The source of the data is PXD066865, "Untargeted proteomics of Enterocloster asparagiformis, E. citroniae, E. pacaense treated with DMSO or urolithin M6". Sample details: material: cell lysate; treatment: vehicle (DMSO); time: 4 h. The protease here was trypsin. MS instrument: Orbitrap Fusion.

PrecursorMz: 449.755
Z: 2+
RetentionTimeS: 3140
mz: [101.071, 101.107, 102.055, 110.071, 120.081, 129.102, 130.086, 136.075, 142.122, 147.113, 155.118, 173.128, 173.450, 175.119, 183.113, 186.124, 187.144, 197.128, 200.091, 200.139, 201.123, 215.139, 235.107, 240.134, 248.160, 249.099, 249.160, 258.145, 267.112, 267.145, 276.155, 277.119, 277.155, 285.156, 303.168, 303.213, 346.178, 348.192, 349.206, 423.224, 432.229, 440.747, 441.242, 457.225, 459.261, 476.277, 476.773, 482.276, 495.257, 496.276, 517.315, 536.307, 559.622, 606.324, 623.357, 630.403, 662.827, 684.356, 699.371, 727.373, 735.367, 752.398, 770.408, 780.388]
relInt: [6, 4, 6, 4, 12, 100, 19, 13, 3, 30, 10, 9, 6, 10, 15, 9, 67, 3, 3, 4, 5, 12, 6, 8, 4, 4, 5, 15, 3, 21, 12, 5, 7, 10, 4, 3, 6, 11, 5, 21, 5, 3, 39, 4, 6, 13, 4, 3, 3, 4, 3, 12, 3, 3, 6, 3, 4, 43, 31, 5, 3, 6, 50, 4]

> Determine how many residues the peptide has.
Its length is 7 residues.

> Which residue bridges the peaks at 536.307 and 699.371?
Taking the difference yields 163.064, in agreement with tyrosine (Y), residue mass 163.063.

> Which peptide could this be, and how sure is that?
KAYLFEK (prob. 99%)

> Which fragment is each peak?
ion	m/z
y1	147.113
y2	276.155
y3	423.224
y4	536.307
y5	699.371
y6	770.408
b2	200.139
b5	623.357
b6	752.398
y1-H2O	129.102
y1-NH3	130.086
y2-H2O	258.145
b2-NH3	183.113
b3-NH3	346.178
b4-NH3	459.261
b5-NH3	606.324
b6-NH3	735.367
a1	101.107
parent-H2O²⁺	440.747
parent-NH3²⁺	441.242
int. AY	235.107
int. YL-CO	249.160
int. FE	277.119
int. YL	277.155
int. AYL	348.192
int. AYLF	495.257
imm. E	102.055
imm. F	120.081
imm. Y	136.075

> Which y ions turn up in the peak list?
y1, y2, y3, y4, y5 and y6.

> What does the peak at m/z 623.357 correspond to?
The ion b5 gives the peak at m/z 623.357; it corresponds to the first 5 residues (KAYLF), charge 1+.